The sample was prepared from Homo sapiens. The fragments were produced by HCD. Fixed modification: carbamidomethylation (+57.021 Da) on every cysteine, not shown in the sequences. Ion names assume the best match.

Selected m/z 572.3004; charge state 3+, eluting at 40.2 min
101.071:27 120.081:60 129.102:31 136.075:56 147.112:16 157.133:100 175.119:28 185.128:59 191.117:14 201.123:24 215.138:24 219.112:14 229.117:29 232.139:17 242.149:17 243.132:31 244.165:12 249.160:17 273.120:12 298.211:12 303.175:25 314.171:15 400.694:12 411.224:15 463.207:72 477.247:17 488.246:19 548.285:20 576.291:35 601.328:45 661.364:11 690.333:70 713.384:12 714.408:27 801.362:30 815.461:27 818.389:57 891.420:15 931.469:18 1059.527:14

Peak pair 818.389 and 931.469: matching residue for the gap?
The observed gap, 113.080, agrees with the residue mass of leucine or isoleucine (L/I), 113.084.

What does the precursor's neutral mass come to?
(m/z − 1.00728) × 3 = 1713.879 Da.

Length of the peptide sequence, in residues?
A total of 17 residues.

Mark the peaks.
101.071 [imm Q], 157.133 [a2], 175.119 [y1], 185.128 [b2], 215.138 [internal LE-CO], 232.139 [y2], 242.149 [internal IQ], 243.132 [internal LE], 298.211 [b3], 303.175 [y3], 314.171 [internal LEA], 463.207 [y4], 576.291 [y5], 690.333 [y6], 713.384 [b8], 801.362 [y7-NH3], 818.389 [y7], 931.469 [y8], 1059.527 [y10]

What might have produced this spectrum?
AILEASAGAIQNLCAGR
Chance of being right: 0.99

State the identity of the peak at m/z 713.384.
m/z 713.384 corresponds to b8, i.e. the first 8 residues (AILEASAG), charge 1+.

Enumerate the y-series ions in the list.
y1, y2, y3, y4, y5, y6, y7, y8 and y10.

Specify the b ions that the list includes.
b2, b3 and b8.